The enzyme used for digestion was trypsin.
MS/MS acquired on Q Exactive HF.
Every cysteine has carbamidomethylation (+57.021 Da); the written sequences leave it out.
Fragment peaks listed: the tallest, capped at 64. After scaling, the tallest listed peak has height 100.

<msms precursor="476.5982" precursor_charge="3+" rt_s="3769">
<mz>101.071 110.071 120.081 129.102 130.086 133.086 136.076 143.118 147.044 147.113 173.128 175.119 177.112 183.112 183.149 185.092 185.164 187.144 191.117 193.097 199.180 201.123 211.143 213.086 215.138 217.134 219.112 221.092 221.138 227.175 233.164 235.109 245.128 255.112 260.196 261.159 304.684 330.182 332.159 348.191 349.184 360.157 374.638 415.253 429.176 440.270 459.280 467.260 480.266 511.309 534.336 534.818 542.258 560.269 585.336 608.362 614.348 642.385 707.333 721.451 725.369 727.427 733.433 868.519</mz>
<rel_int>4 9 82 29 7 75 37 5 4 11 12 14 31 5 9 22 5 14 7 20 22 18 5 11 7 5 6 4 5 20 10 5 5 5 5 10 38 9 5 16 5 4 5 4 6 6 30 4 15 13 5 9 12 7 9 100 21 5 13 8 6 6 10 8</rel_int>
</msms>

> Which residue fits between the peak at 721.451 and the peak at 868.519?
Between the peaks lies a gap of 147.068, matching phenylalanine (F), for which the residue mass is 147.068.

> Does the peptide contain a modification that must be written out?
No reportable modification.

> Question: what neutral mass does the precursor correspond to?
1426.773 Da, found by subtracting 1.00728 from the m/z and multiplying the difference by 3.

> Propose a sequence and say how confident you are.
DPFSLFIPAHRK, very strong

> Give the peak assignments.
608.362 y5, 120.081 imm. F, 304.684 y5^2, 129.102 y1-18, 185.092 a2, 201.123 int SL, 348.191 int FSL, 511.309 y4, 707.333 b6, 173.128 int SL-28, 542.258 b5-18, 147.113 y1, 213.086 b2, 261.159 int LF, 233.164 int LF-28, 110.071 imm. H, 183.149 int IP-28, 534.818 y9^2, 330.182 int FSL-18, 721.451 y6, 868.519 y7, 130.086 y1-17, 560.269 b5, 440.270 y3, 429.176 b4-18, 217.134 int PF-28, 245.128 int PF, 211.143 int IP, 183.112 int SL-18, 235.109 int FS, 332.159 a3, 360.157 b3

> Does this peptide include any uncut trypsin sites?
Yes; the enzyme missed 1, after R11.

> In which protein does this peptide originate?
Tyrosinase copper-binding domain-containing protein (100116823, A0A7M6UVN2), residues 77 to 88.

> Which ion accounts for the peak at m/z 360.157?
m/z 360.157, ion b3, the first 3 residues (DPF), charge 1+.

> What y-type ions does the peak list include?
y1, y3, y4, y5, y6, y7 and y9.